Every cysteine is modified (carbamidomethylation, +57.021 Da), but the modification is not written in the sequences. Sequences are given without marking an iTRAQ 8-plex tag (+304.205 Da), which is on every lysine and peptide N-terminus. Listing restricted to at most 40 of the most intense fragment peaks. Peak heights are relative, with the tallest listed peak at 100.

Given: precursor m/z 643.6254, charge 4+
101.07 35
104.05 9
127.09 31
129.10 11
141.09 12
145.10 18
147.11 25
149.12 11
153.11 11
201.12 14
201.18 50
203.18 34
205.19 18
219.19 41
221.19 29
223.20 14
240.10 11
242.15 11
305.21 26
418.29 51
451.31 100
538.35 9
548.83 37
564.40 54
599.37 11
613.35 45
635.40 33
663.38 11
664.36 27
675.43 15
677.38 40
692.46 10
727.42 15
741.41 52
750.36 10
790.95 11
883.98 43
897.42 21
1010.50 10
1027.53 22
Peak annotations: y1 451.31; y2 564.40; y3 692.46; b1 418.29; b3 664.36; b4^2+ 548.83; b5^2+ 613.35; b6^2+ 677.38; b7^2+ 741.41; b8^2+ 790.95; b10^2+ 883.98; y3-NH3 675.43; int(LQ) 242.15; Q immonium 101.07; M immonium 104.05
ID: LMDKEQQVADLQLK
Confidence: confident, 99%
Chemical formula: C92[13C]21H195N28[15N]3O33S
Calculated mass: 2570.4870 Da
Error: -5.6 ppm
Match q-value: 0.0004
Source protein: Early endosome antigen 1 (EEA1, A0A452FJ03)
Organism: Capra hircus

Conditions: The sample was obtained from Capra hircus. Sample details: strain: Anhui white goat; material: ovary; itraq mix: prepubertal and pubertal ovaries. Protease used: trypsin. These spectra were measured on Q Exactive HF.